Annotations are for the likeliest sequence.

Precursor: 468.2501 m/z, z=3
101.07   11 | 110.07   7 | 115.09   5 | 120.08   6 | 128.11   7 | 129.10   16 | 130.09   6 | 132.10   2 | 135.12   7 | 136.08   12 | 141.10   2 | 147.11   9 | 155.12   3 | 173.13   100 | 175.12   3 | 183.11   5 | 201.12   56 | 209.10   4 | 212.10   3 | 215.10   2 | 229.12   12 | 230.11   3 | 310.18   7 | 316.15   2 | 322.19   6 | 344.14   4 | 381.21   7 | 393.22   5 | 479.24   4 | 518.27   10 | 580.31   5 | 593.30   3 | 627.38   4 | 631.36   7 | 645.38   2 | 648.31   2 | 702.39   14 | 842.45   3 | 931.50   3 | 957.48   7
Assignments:
mz,ion
110.07,imm. H
129.10,y(1)-H2O
130.09,y(1)-NH3
136.08,imm. Y
147.11,y(1)
173.13,a(2)
183.11,b(2)-H2O
201.12,b(2)
209.10,internal HA
215.10,internal VD
229.12,internal DL
310.18,y(2)
316.15,b(3)
322.19,internal ALH
344.14,internal DLD
381.21,y(3)
393.22,internal ALHA
479.24,y(8)-NH3++
518.27,y(4)
593.30,y(10)-NH3++
631.36,y(5)
702.39,y(6)
842.45,y(7)-NH3
957.48,y(8)-NH3
Suggested sequence: TVDLDR[Deamidated]ALHAYK (90%)
Modifications: citrullination on R6 | Calculated mass: 1401.7252 Da | Precursor mass error: +2.3 ppm | Share of listed intensity explained: 81% | Backbone bonds with an ion: 8 of 11 | Order not fixed by the main ion series: T1-V2, L4-R6

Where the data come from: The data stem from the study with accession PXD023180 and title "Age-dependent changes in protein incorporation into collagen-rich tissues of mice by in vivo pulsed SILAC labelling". Sample origin: Mus musculus. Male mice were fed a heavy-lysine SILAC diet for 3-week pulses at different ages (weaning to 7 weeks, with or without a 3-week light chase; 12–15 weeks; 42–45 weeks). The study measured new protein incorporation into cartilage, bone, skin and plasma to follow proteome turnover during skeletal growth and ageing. Conditions of this sample: treatment: pulsed SILAC heavy lysine diet. The protease used was trypsin. Frag. method: HCD.